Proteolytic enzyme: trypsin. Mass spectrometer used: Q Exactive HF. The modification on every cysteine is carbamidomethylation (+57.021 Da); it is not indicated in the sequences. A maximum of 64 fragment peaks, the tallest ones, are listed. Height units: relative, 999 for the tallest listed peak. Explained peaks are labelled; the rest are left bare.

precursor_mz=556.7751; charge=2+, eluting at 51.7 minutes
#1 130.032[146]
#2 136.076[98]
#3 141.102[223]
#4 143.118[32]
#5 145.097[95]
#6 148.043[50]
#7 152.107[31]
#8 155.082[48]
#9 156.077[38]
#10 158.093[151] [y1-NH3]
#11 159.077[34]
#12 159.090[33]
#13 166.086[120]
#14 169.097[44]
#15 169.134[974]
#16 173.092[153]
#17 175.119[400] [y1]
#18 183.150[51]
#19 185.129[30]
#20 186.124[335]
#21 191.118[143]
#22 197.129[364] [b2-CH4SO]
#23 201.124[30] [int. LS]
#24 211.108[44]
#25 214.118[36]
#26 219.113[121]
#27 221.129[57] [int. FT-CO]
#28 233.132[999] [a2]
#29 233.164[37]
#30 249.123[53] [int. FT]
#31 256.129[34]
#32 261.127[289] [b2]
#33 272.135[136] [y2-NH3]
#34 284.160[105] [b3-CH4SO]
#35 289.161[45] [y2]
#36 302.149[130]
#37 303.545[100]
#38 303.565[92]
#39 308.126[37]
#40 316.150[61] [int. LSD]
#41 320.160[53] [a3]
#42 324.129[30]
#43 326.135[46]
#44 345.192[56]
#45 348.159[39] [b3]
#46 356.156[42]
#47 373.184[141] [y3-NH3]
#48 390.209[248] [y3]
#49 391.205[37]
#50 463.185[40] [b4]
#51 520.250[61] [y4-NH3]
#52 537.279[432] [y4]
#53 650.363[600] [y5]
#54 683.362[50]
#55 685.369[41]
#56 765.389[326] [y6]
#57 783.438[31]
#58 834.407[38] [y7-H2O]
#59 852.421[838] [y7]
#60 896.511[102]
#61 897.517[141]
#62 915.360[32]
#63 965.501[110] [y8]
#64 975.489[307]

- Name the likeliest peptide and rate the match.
  M[Oxidation]LSDLFTNR
Confidence: 0.99

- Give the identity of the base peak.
  Peak m/z 233.132 -> a2: the first 2 residues (ML), charge 1+, minus CO.

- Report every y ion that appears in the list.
  y1, y2, y3, y4, y5, y6, y7 and y8.

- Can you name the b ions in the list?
  b2, b3 and b4.